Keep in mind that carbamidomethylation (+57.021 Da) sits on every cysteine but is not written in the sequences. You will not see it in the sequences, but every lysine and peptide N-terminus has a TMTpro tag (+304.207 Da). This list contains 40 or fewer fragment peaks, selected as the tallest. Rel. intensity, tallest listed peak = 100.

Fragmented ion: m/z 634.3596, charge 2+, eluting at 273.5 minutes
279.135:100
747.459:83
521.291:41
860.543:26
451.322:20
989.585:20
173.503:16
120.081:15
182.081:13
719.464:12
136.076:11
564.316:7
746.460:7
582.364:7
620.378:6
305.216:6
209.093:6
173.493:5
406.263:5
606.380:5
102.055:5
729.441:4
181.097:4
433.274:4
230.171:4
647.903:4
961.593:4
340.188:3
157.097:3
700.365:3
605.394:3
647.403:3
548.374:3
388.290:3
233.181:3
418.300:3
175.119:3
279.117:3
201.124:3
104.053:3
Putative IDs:
1. TDLLLEPY (almost certain, 99%)
Elemental formula: C53[13C]7H95N9[15N]2O18
Monoisotopic mass: 1266.7032 Da
Share of listed intensity explained: 71%
Backbone bonds with an ion: 6 of 7
Species: Mus musculus
Neutral mass: 1266.705 Da
Order not shown by the fragments: none
Interpreted peaks:
E immonium 102.055
Y immonium 136.076
y1+ 182.081
y2+ 279.135
tag ion 305.216
LEP internal 340.188
b1+ 406.263
b2+ 521.291
a3+ 606.380
a4+ 719.464
b4-H2O+ 729.441
b4+ 747.459
b5+ 860.543
a6+ 961.593
b6+ 989.585

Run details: The sample under study is from Mus musculus. The study tests whether the microbial metabolite imidazole propionate (ImP) drives atherosclerosis through the imidazoline-1 receptor in myeloid cells. Mouse bone marrow-derived macrophages and embryonic fibroblasts were treated in vitro with or without ImP (10 µM), with or without the receptor antagonist AGN192403, for 3 h, then analysed by proteomics and phosphoproteomics. Digestion of the proteins employed trypsin. Data were collected with HCD fragmentation on Orbitrap Fusion.